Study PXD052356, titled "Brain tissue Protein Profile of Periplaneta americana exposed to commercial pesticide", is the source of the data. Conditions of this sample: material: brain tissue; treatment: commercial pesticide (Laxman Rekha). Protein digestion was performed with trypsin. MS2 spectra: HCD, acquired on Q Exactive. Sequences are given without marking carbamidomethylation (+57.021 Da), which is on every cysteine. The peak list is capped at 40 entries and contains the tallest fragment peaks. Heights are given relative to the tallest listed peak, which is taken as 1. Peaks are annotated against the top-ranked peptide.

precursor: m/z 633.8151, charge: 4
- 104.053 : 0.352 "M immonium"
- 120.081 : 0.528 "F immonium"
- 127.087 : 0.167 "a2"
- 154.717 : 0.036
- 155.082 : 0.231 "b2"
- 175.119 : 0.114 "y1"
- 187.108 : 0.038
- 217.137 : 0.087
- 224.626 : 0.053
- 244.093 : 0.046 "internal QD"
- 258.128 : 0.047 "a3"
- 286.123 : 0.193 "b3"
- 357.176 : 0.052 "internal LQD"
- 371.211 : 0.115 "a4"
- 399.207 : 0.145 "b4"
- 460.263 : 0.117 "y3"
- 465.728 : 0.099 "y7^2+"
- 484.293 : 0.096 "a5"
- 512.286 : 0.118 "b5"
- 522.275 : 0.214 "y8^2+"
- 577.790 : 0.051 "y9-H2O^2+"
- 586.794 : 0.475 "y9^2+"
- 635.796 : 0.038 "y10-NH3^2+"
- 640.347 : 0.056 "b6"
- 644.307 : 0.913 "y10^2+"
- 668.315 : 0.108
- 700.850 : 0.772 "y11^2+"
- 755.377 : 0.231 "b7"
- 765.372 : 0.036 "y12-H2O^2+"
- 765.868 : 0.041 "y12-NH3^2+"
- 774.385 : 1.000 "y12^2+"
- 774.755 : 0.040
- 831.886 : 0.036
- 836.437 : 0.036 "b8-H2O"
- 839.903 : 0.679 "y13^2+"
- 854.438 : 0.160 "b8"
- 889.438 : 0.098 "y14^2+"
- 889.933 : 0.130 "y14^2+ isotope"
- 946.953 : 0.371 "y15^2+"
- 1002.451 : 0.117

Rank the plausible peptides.
GPMLLQDVMFLDELAHFDRER [almost certain]

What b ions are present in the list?
b2, b3, b4, b5, b6, b7 and b8.

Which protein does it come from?
Catalase core domain-containing protein (ANN_16542, A0ABQ8SQP0), residues 59 to 79.

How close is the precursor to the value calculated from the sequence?
The error is +0.5 ppm, given a calculated m/z of 633.8148.

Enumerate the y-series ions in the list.
y1, y3, y7, y8, y9, y10, y11, y12, y13, y14 and y15.